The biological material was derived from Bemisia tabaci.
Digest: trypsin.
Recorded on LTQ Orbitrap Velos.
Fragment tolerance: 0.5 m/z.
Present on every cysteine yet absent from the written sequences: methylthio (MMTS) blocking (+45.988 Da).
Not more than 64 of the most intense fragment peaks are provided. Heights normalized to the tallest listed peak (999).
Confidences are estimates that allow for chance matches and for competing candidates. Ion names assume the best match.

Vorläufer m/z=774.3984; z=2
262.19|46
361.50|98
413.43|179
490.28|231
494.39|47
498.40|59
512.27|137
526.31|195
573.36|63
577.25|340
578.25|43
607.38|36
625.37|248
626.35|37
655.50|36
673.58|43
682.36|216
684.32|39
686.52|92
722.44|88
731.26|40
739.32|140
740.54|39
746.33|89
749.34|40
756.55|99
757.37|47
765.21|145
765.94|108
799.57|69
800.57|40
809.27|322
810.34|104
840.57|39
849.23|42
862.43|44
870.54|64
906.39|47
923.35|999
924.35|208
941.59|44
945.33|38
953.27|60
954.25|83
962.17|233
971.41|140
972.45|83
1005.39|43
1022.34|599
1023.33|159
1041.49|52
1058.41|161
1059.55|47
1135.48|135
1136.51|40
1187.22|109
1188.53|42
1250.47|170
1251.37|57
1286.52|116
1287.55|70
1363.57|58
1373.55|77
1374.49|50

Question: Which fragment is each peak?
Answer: 573.36 [y5] | 686.52 [y6] | 799.57 [y7] | 870.54 [y8] | 941.59 [y9] | 1286.52 [y12] | 746.33 [y14 2+] | 262.19 [b3] | 607.38 [b6] | 749.34 [b8] | 862.43 [b9] | 1373.55 [b14] | 731.26 [b8-H2O] | 765.21 [precursor-H2O 2+] | 800.57 [y7 isotope] | 1287.55 [y12 isotope] | 1374.49 [b14 isotope]

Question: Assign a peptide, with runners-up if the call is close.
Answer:
* GFGTDEAAIIEVLGR: fairly confident